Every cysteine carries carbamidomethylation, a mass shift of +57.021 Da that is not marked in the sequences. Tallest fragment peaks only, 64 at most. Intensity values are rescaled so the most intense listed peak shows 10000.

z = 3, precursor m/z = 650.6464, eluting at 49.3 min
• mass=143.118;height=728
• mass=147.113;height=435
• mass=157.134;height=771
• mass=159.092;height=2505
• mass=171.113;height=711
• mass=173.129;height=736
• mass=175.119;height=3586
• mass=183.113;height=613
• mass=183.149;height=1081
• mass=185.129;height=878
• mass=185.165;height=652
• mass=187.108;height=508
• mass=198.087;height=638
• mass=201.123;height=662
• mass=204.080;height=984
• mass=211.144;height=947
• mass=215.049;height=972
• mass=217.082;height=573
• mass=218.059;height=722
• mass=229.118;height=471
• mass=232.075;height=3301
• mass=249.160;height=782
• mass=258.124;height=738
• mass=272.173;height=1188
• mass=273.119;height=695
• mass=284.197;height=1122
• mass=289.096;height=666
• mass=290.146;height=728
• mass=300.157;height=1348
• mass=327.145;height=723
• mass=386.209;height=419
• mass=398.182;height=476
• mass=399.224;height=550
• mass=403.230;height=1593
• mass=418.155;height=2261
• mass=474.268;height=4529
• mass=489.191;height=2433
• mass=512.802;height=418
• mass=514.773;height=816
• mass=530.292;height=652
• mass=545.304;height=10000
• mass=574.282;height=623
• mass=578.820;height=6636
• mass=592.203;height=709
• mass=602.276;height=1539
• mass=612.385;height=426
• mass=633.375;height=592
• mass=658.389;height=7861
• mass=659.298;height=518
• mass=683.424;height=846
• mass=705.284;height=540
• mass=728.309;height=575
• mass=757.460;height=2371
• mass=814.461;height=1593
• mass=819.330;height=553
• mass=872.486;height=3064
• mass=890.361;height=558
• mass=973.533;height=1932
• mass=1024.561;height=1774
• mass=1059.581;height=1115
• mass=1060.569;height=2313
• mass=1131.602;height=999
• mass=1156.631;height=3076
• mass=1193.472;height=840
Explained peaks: 143.118 internal-LG-CO, 157.134 internal-AL-CO, 159.092 Imm-W, 171.113 internal-LG, 175.119 y1, 185.129 internal-AL, 201.123 internal-ID-CO, 204.080 a2, 217.082 internal-TD, 218.059 internal-GC, 229.118 internal-ID, 232.075 b2, 258.124 internal-WA, 273.119 y2-NH3, 284.197 internal-VIA, 289.096 internal-GCA, 290.146 y2, 300.157 internal-AID, 399.224 internal-DVIA, 403.230 y3, 418.155 b3, 474.268 y4, 489.191 b4, 545.304 y5, 574.282 a5, 602.276 b5, 658.389 y6, 659.298 b6, 757.460 y7, 819.330 b7, 872.486 y8, 890.361 b8, 973.533 y9, 1060.569 y10, 1131.602 y11, 1193.472 b11
Peptide call: ACWALGCASTDVIAAIDR (confidence 99%)
Molecular formula: C82H132N24O27S2
Error: +2.0 ppm
Neutral mass: 1948.917 Da
Order not shown by the fragments: A1-C2

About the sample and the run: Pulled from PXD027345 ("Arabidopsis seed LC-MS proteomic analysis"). The biological material was derived from Arabidopsis thaliana. Conditions of this sample: strain: Columbia-0; material: germinating seeds; genotype: wild type; extract: total protein, chloroform/methanol precipitation, tryptic digest. Digestion enzyme: trypsin. Instrument: Q Exactive HF; fragmentation: HCD.